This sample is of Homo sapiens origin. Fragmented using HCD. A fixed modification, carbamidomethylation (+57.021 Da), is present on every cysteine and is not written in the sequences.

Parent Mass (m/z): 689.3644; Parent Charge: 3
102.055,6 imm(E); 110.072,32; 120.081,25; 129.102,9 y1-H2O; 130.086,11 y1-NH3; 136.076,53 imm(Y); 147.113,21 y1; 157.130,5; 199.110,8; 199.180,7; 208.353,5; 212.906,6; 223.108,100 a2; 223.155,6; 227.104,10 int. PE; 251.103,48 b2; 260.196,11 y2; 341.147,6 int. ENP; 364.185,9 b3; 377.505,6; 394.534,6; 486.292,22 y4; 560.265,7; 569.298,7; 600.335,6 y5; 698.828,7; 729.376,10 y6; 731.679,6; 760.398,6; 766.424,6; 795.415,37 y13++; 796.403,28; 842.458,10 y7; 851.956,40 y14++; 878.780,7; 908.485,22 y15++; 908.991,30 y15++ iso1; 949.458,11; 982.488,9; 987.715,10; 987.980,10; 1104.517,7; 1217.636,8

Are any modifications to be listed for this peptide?
Modifications to report: none.

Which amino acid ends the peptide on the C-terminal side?
The residue is lysine (K).

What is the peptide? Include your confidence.
SYLLAERDLYLENPEIK
Confidence: firm